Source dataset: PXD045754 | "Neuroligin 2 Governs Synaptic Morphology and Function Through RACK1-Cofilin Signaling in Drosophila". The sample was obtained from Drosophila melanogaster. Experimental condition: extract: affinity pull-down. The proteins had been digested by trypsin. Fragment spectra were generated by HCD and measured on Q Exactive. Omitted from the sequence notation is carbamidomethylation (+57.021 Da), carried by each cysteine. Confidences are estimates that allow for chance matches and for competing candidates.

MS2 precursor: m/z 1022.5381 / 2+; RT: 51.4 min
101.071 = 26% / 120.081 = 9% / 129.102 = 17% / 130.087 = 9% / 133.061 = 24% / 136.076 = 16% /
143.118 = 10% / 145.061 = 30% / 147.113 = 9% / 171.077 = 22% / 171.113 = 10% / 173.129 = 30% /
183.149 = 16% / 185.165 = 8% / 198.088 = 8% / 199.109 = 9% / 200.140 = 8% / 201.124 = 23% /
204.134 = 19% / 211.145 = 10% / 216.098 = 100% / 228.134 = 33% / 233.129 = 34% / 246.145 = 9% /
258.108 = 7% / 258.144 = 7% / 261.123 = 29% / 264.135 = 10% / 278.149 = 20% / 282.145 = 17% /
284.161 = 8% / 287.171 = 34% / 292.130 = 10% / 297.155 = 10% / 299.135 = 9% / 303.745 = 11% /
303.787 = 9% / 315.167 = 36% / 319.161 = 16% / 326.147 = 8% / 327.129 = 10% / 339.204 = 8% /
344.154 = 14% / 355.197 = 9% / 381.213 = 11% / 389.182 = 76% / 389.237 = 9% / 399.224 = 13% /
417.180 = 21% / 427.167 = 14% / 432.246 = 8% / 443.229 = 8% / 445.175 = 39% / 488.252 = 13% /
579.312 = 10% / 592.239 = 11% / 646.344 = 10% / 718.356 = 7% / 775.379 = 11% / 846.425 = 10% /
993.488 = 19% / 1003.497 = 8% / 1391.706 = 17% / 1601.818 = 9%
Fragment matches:
y1 147.113
y3 389.237
y5 646.344
y6 775.379
y7 846.425
y8 993.488
y12 1391.706
y14 1601.818
b2 145.061
b3 216.098
b4 315.167
b5 443.229
y1-H2O 129.102
y1-NH3 130.087
y2-H2O 258.144
b3-H2O 198.088
b4-H2O 297.155
a4 287.171
int GAV 228.134
int QPL 339.204
int PTTV 399.224
Q immonium 101.071
F immonium 120.081
Leading candidate: SGAVQPLPTTVFAEQEIEK, confident, 99%
Formula: C91H146N22O31
Calculated mass: 2043.0524 Da
Explained intensity: 40%
Organism: Drosophila melanogaster
Neutral mass: 2043.062 Da
Order taken from the database: S1-G2, P6-L7, P8-V11, Q15-E16, I17-E18